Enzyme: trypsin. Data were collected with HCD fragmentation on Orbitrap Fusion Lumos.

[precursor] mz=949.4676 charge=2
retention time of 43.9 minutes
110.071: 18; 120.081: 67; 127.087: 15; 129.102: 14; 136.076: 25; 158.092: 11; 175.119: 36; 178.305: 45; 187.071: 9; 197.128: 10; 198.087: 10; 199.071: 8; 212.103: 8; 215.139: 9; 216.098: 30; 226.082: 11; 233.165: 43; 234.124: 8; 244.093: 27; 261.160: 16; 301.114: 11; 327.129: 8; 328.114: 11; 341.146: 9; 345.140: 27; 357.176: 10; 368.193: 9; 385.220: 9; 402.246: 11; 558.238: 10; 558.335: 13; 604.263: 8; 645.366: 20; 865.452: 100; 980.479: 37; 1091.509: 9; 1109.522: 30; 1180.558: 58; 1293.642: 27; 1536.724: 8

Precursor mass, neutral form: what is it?
1896.921 Da. Working: subtract the proton mass 1.00728 from the m/z, then multiply by 2.

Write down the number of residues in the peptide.
Number of residues: 17.

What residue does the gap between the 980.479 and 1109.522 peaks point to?
The observed gap, 129.043, agrees with the residue mass of glutamate (E), 129.043.

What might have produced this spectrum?
FLTNELAEDGYSGVQVR (99%)

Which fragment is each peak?
- 120.081: immonium F
- 136.076: immonium Y
- 158.092: y1-17
- 175.119: y1
- 197.128: int. LT-18
- 198.087: int. TN-18
- 215.139: int. LT
- 216.098: int. TN
- 226.082: int. NE-18
- 233.165: a2
- 244.093: int. NE
- 261.160: b2
- 327.129: int. TNE-18
- 345.140: int. TNE
- 357.176: int. NEL
- 385.220: y3-17
- 402.246: y3
- 558.335: y5
- 645.366: y6
- 865.452: y8
- 980.479: y9
- 1091.509: y10-18
- 1109.522: y10
- 1180.558: y11
- 1293.642: y12
- 1536.724: y14

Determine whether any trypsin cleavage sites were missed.
The peptide contains none.